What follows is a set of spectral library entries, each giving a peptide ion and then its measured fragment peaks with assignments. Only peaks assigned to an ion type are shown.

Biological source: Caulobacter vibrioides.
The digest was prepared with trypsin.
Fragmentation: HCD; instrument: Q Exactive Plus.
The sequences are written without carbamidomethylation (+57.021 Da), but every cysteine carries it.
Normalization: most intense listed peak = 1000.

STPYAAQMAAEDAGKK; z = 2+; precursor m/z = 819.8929
129.102, 194 "y1-H2O+";
136.076, 61 "imm Y";
147.113, 51 "y1+";
161.092, 115 "a2+";
186.123, 50 "int. GK";
189.087, 70 "b2+";
233.128, 581 "int. PY-CO";
261.123, 393 "int. PY";
268.129, 130 "b3-H2O+";
332.160, 508 "int. PYA";
332.227, 51 "y3+";
403.198, 198 "int. PYAA";
403.264, 279 "y4+";
449.202, 38 "b4+";
502.225, 76 "b5-H2O+";
518.295, 56 "y5+";
531.256, 67 "int. PYAAQ";
573.268, 60 "b6-H2O+";
595.799, 51 "y12++";
647.336, 79 "y6+";
718.370, 148 "y7+";
725.853, 1000 "y14++";
789.413, 363 "y8+";
920.447, 292 "y9+";
1031.488, 139 "y10-NH3+";
1048.512, 276 "y10+";
1119.543, 626 "y11+";
1190.583, 454 "y12+";
1353.638, 145 "y13+";
1450.692, 128 "y14+"
Probability correct: 99%

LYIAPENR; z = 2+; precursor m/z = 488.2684
70.066, 158 "imm P";
84.045, 22 "imm E-H2O";
86.097, 1000 "imm L/I";
102.055, 32 "imm E";
136.076, 630 "imm Y";
157.134, 26 "int. IA-CO";
175.119, 217 "y1+";
185.128, 37 "int. IA";
249.160, 857 "a2+";
258.132, 125 "y4++";
272.135, 25 "y2-NH3+";
277.155, 413 "b2+";
289.161, 157 "y2+";
498.232, 70 "y4-NH3+";
515.258, 325 "y4+";
586.294, 382 "y5+";
699.378, 581 "y6+";
862.436, 78 "y7+"
Probability correct: 99%